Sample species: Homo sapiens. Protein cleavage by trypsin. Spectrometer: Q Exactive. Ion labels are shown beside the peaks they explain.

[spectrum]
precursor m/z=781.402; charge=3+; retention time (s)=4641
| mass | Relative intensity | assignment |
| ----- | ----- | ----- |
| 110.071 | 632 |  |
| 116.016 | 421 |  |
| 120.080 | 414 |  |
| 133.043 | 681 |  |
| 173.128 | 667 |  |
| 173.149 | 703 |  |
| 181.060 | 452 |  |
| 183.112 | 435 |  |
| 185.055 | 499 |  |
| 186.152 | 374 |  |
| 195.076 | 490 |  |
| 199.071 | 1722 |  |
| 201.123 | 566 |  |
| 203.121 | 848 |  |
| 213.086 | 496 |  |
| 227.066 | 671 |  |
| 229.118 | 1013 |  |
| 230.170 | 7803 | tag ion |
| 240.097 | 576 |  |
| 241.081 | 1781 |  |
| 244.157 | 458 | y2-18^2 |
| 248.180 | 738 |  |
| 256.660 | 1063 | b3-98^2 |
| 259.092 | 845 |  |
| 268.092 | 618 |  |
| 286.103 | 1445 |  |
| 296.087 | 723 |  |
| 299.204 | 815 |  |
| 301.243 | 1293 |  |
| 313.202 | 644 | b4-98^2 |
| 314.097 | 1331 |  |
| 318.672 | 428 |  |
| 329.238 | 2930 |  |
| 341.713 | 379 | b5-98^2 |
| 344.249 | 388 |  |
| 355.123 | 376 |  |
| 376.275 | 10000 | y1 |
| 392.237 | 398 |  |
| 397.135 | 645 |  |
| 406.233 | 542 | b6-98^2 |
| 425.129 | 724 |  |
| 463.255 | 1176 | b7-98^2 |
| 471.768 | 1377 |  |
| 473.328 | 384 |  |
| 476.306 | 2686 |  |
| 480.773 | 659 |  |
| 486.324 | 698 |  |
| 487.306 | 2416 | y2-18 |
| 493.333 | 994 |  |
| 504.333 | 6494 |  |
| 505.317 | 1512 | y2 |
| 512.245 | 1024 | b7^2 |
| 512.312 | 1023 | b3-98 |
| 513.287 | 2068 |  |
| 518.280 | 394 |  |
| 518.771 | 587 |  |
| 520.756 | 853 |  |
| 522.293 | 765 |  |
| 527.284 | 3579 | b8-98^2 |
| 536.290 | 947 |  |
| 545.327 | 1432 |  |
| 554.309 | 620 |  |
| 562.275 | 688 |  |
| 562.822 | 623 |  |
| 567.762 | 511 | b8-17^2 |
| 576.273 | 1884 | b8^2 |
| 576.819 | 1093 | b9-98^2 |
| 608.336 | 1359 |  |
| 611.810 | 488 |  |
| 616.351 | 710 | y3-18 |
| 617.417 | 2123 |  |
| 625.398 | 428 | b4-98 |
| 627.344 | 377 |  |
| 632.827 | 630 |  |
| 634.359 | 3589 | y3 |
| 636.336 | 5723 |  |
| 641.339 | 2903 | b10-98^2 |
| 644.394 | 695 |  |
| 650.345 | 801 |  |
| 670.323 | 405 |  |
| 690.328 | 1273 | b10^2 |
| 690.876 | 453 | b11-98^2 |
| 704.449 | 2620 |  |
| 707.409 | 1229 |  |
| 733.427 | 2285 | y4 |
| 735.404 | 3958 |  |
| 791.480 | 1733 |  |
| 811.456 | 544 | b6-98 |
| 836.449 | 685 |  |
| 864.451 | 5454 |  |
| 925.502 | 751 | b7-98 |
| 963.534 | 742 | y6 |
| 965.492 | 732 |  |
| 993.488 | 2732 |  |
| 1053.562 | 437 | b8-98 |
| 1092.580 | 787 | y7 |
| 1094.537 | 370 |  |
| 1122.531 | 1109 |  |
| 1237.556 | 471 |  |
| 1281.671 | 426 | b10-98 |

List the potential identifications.
[+229.1629]-RGS[+79.9663]IGENQVEVMVEEK[+229.1629]
Reliability: 0.99
Alternatives: none found

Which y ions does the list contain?
y1, y2, y3, y4, y6 and y7.

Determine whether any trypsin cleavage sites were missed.
Total missed: 1 (after R1).

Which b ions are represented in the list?
b7, b8 and b10.